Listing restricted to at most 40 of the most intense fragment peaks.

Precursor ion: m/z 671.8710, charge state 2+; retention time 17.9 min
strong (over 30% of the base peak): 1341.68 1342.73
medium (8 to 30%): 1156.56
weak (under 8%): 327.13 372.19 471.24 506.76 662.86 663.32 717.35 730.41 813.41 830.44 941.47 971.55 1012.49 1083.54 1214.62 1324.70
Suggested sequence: KAGDQIAEQAAIK
Match probability: 90%
Modifications: none
Protein: Isocitrate lyase (CCNA_01841, A0A0H3C983)
Residues: 159-171
Organism: Caulobacter vibrioides
Observed mass: 1341.727 Da
Order not shown by the fragments: A2-D4, Q5-I6, A7-E8, I12-K13
Annotation: 372.19: b4, 471.24: b9(2+), 506.76: b10(2+), 662.86: precursor-H2O(2+), 730.41: y7, 813.41: b8, 941.47: b9, 971.55: y9, 1012.49: b10, 1083.54: b11, 1214.62: y12, 1342.73: precursor

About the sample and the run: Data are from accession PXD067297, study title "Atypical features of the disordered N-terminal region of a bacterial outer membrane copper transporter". The sample is from Caulobacter vibrioides NA1000. The proteins were cleaved with trypsin. The instrument used was timsTOF Pro.